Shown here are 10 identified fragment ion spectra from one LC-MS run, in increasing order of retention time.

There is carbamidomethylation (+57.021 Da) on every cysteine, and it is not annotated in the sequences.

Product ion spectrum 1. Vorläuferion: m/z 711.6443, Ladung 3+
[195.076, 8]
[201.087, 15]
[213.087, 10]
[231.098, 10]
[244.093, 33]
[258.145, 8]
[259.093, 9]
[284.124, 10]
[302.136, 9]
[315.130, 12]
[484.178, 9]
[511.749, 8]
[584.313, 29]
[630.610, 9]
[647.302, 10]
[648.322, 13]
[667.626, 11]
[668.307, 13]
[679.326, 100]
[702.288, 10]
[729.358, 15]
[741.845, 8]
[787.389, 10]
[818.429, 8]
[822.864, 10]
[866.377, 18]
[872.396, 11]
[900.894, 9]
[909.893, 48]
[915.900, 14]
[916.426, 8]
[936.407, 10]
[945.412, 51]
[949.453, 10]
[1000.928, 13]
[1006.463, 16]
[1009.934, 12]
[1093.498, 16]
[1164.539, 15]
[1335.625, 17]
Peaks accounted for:
m/z 201.087: int(EA)
m/z 213.087: int(TE-H2O)
m/z 231.098: int(TE)
m/z 244.093: b(2)
m/z 258.145: y(2)-NH3
m/z 259.093: int(EE)
m/z 315.130: b(3)
m/z 511.749: y(8)++
m/z 630.610: y(17)+++
m/z 668.307: y(11)++
m/z 822.864: y(14)++
m/z 866.377: y(15)++
m/z 900.894: y(16)-H2O++
m/z 909.893: y(16)++
m/z 936.407: y(17)-H2O++
m/z 945.412: y(17)++
m/z 1000.928: y(18)-H2O++
m/z 1009.934: y(18)++
Peptide call: (+43.01)-AEASSGDHPTDTEMKEEQK
Est. probability: 90%

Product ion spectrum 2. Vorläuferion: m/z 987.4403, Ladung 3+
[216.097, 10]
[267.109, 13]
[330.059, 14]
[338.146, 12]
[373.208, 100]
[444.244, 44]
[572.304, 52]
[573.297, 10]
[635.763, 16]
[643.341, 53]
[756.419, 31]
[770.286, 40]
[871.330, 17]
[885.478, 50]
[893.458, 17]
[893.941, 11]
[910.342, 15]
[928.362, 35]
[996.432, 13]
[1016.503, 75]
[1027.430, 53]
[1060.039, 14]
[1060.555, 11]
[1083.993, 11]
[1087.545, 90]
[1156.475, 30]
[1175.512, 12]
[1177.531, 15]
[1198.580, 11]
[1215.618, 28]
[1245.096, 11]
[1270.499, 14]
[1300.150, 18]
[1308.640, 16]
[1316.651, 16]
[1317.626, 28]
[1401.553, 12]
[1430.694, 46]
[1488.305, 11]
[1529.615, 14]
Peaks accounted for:
m/z 216.097: int(NT)
m/z 267.109: b(2)
m/z 338.146: b(3)
m/z 373.208: y(3)
m/z 444.244: y(4)
m/z 572.304: y(6)
m/z 635.763: b(12)++
m/z 643.341: y(7)
m/z 756.419: y(8)
m/z 770.286: b(7)
m/z 871.330: b(8)
m/z 885.478: y(9)
m/z 910.342: b(9)-H2O
m/z 928.362: b(9)
m/z 1016.503: y(10)
m/z 1027.430: b(10)
m/z 1087.545: y(11)
m/z 1156.475: b(11)
m/z 1198.580: y(12)-NH3
m/z 1215.618: y(12)
m/z 1270.499: b(12)
m/z 1316.651: y(13)
m/z 1401.553: b(13)
m/z 1430.694: y(14)
m/z 1529.615: b(14)
Peptide call: EHASCGQTGVENMQNTQAMELAGAAPEK isolated at M+1
Est. probability: 90%

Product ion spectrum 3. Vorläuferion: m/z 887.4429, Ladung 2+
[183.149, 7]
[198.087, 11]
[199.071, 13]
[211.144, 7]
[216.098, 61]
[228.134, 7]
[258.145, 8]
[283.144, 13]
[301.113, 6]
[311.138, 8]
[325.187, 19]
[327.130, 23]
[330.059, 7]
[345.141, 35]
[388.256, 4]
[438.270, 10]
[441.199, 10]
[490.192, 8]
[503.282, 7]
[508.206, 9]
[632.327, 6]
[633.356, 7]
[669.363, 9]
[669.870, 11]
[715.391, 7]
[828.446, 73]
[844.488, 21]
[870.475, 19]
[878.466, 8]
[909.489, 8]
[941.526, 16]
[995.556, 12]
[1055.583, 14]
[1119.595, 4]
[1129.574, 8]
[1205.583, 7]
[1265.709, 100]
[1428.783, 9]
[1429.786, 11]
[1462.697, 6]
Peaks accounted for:
m/z 183.149: int(PL-CO)
m/z 198.087: b(2)-H2O
m/z 199.071: b(2)-NH3
m/z 211.144: int(PL)
m/z 216.098: b(2)
m/z 228.134: int(LN)
m/z 258.145: y(2)-NH3
m/z 325.187: int(PLN)
m/z 327.130: b(3)-H2O
m/z 345.141: b(3)
m/z 388.256: y(3)
m/z 438.270: int(PLNL)
m/z 441.199: int(PVED)
m/z 490.192: b(4)-H2O
m/z 503.282: y(4)
m/z 508.206: b(4)
m/z 632.327: y(5)
m/z 633.356: y(11)++
m/z 828.446: y(7)
m/z 941.526: y(8)
m/z 1055.583: y(9)
m/z 1265.709: y(11)
m/z 1428.783: y(12)
m/z 1429.786: y(12) 13C
Peptide call: NTEYPLNLPVEDIQK isolated at M+1
Est. probability: 90%

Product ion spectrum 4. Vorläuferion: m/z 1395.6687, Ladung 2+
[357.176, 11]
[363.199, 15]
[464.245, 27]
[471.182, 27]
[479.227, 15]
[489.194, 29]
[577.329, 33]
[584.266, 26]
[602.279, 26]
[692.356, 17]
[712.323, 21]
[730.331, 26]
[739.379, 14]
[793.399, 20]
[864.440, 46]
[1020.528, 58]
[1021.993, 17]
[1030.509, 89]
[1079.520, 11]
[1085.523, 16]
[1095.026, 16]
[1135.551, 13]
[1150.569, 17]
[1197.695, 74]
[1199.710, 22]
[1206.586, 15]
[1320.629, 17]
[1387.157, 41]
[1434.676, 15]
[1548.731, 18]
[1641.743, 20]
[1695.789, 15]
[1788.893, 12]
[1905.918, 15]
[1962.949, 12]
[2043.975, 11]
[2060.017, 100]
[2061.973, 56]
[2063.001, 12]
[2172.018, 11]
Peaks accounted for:
m/z 357.176: int(QDI)
m/z 363.199: y(3)
m/z 464.245: y(4)
m/z 471.182: b(5)-H2O
m/z 489.194: b(5)
m/z 577.329: y(5)
m/z 584.266: b(6)-H2O
m/z 602.279: b(6)
m/z 692.356: y(6)
m/z 712.323: b(7)-H2O
m/z 730.331: b(7)
m/z 793.399: y(7)
m/z 864.440: y(8)
m/z 1020.528: y(10)
m/z 1021.993: y(20)-NH3++
m/z 1030.509: y(20)++
m/z 1085.523: y(21)-H2O++
m/z 1135.551: y(11)
m/z 1206.586: y(12)
m/z 1320.629: y(13)
m/z 1434.676: y(14)
m/z 1548.731: y(15)
m/z 1695.789: y(16)
m/z 1905.918: y(18)
m/z 1962.949: y(19)
m/z 2060.017: y(20)
Peptide call: SGTQDIQPGPLFNNNADGVATDITSTR isolated at M+1
Est. probability: 90%

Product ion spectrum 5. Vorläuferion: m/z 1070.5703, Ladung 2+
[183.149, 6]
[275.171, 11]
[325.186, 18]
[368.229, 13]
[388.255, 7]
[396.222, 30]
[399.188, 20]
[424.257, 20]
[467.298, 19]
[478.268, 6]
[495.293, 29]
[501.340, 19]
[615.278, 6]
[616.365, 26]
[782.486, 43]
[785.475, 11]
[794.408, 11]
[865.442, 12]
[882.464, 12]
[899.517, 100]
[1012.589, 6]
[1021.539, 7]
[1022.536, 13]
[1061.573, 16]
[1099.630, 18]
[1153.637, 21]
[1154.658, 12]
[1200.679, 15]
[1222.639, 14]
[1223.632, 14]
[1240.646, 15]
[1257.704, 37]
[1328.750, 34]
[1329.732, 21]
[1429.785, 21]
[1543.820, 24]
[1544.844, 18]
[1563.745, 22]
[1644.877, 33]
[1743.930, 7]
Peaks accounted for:
m/z 275.171: y(2)
m/z 325.186: int(PLN)
m/z 368.229: a(4)
m/z 388.255: y(3)
m/z 396.222: b(4)
m/z 399.188: int(PSVD)
m/z 424.257: int(PLNV)
m/z 467.298: a(5)
m/z 478.268: b(5)-NH3
m/z 495.293: b(5)
m/z 501.340: y(4)
m/z 616.365: y(5)
m/z 794.408: b(8)-NH3
m/z 865.442: b(9)-NH3
m/z 882.464: b(9)
m/z 899.517: y(8)
m/z 1012.589: y(9)
m/z 1022.536: b(11)-H2O
m/z 1061.573: precursor-NH3++
m/z 1099.630: y(10)
m/z 1200.679: y(11)
m/z 1222.639: b(13)-H2O
m/z 1223.632: b(13)-NH3
m/z 1240.646: b(13)
m/z 1257.704: y(12)
m/z 1328.750: y(13)
m/z 1429.785: y(14)
m/z 1543.820: y(15)
m/z 1644.877: y(16)
m/z 1743.930: y(17)
Peptide call: APLNVTNTAGTSLPSVDLLQK isolated at M+1
Est. probability: 90%

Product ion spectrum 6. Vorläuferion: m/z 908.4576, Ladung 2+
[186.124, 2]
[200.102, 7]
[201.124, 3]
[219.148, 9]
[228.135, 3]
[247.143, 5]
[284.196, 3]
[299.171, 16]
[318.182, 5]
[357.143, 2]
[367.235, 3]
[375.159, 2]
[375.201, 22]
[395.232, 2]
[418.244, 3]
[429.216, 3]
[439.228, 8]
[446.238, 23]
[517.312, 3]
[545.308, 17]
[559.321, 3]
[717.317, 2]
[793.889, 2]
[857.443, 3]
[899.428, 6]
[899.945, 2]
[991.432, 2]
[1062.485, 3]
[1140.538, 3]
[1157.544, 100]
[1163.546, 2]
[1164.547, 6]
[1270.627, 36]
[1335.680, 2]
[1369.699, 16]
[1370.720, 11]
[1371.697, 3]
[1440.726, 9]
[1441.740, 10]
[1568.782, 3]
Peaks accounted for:
m/z 200.102: int(QA)
m/z 219.148: a(2)
m/z 228.135: int(VQ)
m/z 247.143: b(2)
m/z 284.196: int(AVI)
m/z 299.171: int(VQA)
m/z 375.201: b(3)
m/z 418.244: a(4)
m/z 429.216: b(4)-NH3
m/z 439.228: y(3)
m/z 446.238: b(4)
m/z 517.312: a(5)
m/z 545.308: b(5)
m/z 717.317: y(5)
m/z 1157.544: y(9)
m/z 1270.627: y(10)
m/z 1369.699: y(11)
m/z 1440.726: y(12)
m/z 1441.740: y(12) 13C
m/z 1568.782: y(13)
Peptide call: FVQAVIPTIEYDYTR isolated at M+1
Est. probability: 90%

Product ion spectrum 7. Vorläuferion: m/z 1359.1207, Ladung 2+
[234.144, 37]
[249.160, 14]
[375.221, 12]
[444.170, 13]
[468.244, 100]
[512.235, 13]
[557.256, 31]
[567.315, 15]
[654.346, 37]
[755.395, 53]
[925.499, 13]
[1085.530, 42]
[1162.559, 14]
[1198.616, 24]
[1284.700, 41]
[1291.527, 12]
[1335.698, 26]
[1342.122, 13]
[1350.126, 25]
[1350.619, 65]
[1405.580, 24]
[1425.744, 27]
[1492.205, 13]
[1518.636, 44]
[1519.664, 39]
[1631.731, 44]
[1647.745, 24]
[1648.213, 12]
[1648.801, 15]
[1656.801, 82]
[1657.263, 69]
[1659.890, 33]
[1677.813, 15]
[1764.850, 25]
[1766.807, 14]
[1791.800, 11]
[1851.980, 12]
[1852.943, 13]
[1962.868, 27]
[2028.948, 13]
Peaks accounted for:
m/z 234.144: y(2)
m/z 444.170: b(4)
m/z 468.244: y(4)
m/z 557.256: b(5)
m/z 567.315: y(5)
m/z 654.346: y(6)
m/z 755.395: y(7)
m/z 925.499: y(9)
m/z 1085.530: y(10)
m/z 1198.616: y(11)
m/z 1291.527: b(11)
m/z 1350.126: precursor-NH3++
m/z 1350.619: precursor-NH3++ 13C
m/z 1405.580: b(12)
m/z 1425.744: y(13)
m/z 1518.636: b(13)
m/z 1631.731: b(14)
m/z 1677.813: y(15)
m/z 1764.850: y(16)
m/z 2028.948: y(18)
Peptide call: ADQELMTYSHDNIICGITSVSFSK isolated at M+1
Est. probability: 90%

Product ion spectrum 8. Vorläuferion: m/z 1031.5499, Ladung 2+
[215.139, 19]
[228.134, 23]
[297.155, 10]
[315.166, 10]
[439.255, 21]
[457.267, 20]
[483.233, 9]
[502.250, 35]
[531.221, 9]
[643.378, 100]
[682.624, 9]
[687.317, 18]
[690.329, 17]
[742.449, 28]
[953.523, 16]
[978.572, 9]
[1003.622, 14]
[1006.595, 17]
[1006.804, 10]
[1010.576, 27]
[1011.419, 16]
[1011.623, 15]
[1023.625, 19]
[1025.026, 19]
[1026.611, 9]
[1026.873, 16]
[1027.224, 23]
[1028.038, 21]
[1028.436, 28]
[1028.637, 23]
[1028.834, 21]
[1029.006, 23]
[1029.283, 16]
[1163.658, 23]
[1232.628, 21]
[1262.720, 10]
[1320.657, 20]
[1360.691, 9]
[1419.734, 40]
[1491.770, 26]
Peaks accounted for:
m/z 228.134: b(2)
m/z 297.155: b(3)-H2O
m/z 315.166: b(3)
m/z 483.233: b(4)-H2O
m/z 643.378: y(7)
m/z 687.317: b(6)
m/z 742.449: y(8)
m/z 953.523: y(19)++
m/z 978.572: y(10)
m/z 1163.658: y(12)
m/z 1262.720: y(13)
m/z 1320.657: b(12)
m/z 1419.734: b(13)
Peptide call: (+43.01)-IASWADLVNAHVVPGSGVVK
Est. probability: 90%

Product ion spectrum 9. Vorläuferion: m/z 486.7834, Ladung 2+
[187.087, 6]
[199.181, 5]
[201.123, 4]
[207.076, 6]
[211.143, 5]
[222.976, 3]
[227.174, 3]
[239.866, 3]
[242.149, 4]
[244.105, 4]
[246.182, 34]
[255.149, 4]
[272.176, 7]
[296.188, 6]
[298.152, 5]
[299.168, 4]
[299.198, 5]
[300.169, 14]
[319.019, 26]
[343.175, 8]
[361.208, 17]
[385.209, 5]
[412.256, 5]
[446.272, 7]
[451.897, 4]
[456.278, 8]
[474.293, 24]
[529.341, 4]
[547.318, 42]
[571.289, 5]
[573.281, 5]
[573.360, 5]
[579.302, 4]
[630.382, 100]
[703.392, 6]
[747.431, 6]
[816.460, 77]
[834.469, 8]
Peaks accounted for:
m/z 246.182: y(2)
m/z 343.175: b(2)
m/z 361.208: y(3)
m/z 385.209: int(GVID)
m/z 456.278: y(4)-H2O
m/z 474.293: y(4)
m/z 573.360: y(5)
m/z 630.382: y(6)
m/z 816.460: y(7)
Peptide call: (+43.01)-LWGVIDVK
Est. probability: 99%

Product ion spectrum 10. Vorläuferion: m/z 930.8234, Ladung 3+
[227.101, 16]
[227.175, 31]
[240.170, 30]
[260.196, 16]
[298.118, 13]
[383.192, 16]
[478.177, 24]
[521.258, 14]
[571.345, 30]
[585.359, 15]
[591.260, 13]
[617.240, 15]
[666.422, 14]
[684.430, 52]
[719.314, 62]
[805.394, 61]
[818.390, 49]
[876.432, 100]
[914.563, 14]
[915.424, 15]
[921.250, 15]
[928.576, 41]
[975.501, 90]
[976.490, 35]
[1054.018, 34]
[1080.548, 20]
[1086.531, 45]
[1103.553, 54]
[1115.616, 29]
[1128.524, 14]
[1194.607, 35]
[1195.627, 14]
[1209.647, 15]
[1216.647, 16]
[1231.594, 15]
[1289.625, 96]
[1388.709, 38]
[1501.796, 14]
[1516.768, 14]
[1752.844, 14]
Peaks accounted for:
m/z 227.175: b(2)
m/z 260.196: y(2)
m/z 478.177: int(PGCY)
m/z 571.345: b(6)
m/z 591.260: int(PGCYL)
m/z 666.422: b(7)-H2O
m/z 684.430: b(7)
m/z 719.314: int(PGCYLQ)
m/z 805.394: y(7)
m/z 876.432: y(8)
m/z 975.501: y(9)
m/z 1054.018: y(18)++
m/z 1086.531: y(10)-NH3
m/z 1103.553: y(10)
m/z 1289.625: y(11)
m/z 1388.709: y(12)
m/z 1501.796: b(14)
m/z 1516.768: y(13)
Peptide call: LLVTSGLPGCYLQVWQVAEDSDVIK
Est. probability: 90%

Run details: The sample derives from Homo sapiens. The sample: material: cell lysate tryptic digest; method: 1D RP UHPLC-MS/MS, 480 min gradient. The sample was digested using trypsin. MS/MS fragmentation: HCD.